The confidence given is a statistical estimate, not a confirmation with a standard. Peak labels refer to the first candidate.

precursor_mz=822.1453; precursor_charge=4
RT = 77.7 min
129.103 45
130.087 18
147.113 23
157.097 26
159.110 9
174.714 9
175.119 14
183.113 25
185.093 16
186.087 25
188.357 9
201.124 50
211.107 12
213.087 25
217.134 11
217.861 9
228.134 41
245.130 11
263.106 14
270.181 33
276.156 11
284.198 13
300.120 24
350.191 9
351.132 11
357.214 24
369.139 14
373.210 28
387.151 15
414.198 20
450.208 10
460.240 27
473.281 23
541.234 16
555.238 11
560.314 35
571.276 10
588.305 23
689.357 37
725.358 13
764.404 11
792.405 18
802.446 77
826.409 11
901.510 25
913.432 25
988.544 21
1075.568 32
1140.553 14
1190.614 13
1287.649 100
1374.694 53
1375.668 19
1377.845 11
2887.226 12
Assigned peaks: {"y1-H2O": 129.103, "y1-NH3": 130.087, "y1": 147.113, "b2-NH3": 211.107, "b2": 228.134, "y2": 276.156, "y3": 373.210, "b4": 414.198, "internal HQSP": 450.208, "y4": 460.240, "y5-NH3": 571.276, "y5": 588.305, "y6": 725.358, "a7": 764.404, "b7": 792.405, "y7": 826.409, "y8": 913.432, "y10": 1140.553}
Ranked matches:
1. INADLQHPFEPTHENMASLNLSTHQSPEK [90%]
PTMs: none; Molecular formula: C141H217N41O48S; Calculated monoisotopic mass: 3284.5520 Da; Precursor mass error: +0.0 ppm; Explained intensity: 29%; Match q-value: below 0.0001; From protein: Pyrimidine/purine nucleotide 5'-monophosphate nucleosidase (PMI2297, B4F2E5); Protein's organism: Proteus mirabilis; Measured neutral mass: 3284.552 Da
Likely also present: GVISPDSSVLESGAAVR, charge 2, m/z 822.43; its peaks: b2 157.097, y1 175.119, b3 270.181, b4 357.214, y5 473.281, y6 560.314, y7 689.357, y8 802.446, y9 901.510, y10 988.544, y11 1075.568, y13 1287.649, y14 1374.694

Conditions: Organisms in this study: Candida albicans and Proteus mirabilis HI4320. Experimental condition: strain: HI4320; medium: KBM cell culture medium; treatment: none (unconditioned medium); time: 5 h. The proteins were cleaved with trypsin. Spectrometer: Q Exactive HF.